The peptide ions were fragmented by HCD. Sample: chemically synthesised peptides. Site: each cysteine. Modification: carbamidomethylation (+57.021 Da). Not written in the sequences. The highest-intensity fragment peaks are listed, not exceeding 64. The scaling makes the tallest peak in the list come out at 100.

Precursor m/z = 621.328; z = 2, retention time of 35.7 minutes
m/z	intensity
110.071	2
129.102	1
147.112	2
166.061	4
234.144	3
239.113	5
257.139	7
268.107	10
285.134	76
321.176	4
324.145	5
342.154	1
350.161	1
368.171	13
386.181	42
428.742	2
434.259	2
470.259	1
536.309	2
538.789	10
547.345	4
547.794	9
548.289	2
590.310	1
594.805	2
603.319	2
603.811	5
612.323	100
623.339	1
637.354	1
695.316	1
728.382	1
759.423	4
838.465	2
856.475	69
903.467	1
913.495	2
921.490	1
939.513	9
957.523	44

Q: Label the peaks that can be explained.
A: y1 +K 147.112 | y2 +S 234.144 | y3 +S 321.176 | y4 +L 434.259 | y5 +I 547.345 | y7 +PD 759.423 | y8 +P 856.475 | y8 2+ 428.742 | y9 +T 957.523 | y10 2+ +H 547.794 | b2 +FH 285.134 | b3 +T 386.181 | b6 +PPD 695.316 | y1-H2O 129.102 | y8-H2O 838.465 | y9-H2O 939.513 | y9-H2O 2+ 470.259 | y10-H2O 2+ 538.789 | b3-H2O 368.171 | b8-H2O 903.467 | a2 257.139 | p-H2O 2+ 612.323 | internal HT 239.113 | internal PPDIL 536.309 | internal PPDILS 623.339 | Imm-H 110.071

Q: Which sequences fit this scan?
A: {"FHTPPDILSSK": "99%"}

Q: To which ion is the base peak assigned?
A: The signal at m/z 612.323 corresponds to p-H2O 2+, namely the whole peptide after loss of water.

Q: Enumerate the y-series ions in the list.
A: y1, y2, y3, y4, y5, y7, y8, y9 and y10.

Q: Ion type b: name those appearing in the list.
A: b2, b3 and b6.